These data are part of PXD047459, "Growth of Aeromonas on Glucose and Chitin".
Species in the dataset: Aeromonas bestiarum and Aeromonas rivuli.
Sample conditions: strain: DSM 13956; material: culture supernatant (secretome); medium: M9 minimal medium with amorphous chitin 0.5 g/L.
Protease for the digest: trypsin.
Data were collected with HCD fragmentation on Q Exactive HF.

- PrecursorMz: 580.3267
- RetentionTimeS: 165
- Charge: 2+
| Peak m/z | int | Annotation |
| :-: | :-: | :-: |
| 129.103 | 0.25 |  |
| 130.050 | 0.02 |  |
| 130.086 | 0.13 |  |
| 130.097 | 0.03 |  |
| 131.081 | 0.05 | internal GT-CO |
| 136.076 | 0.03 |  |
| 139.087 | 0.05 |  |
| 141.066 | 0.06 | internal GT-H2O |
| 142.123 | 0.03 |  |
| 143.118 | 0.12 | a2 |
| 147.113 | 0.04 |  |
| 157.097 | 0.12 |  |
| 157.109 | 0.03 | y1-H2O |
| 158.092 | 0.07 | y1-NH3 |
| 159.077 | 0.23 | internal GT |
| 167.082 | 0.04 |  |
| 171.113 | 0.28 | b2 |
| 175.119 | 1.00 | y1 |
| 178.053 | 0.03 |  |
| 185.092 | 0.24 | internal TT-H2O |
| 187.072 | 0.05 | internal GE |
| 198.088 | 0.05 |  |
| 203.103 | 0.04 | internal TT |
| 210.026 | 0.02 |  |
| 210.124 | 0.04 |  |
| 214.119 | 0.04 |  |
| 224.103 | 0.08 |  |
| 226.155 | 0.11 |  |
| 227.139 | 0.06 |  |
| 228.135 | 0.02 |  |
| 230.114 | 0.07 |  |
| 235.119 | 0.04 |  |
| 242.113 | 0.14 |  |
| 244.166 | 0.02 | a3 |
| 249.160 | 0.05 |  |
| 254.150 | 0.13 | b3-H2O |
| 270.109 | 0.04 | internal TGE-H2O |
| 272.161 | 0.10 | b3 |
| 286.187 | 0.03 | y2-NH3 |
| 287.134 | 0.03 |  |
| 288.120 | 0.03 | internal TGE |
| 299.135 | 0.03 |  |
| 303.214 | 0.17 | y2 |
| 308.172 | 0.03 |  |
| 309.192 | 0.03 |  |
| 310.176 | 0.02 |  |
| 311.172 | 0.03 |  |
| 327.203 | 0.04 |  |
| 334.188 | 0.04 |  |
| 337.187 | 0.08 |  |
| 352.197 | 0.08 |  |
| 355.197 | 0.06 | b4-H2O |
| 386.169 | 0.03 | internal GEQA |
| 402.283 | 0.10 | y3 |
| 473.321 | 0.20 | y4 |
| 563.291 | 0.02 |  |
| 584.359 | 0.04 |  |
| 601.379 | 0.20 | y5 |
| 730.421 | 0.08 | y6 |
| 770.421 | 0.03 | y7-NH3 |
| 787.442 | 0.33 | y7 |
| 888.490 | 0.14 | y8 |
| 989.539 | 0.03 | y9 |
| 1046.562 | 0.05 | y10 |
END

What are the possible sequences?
{"LGTTGEQAVKR": "99%"}

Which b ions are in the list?
b2 and b3.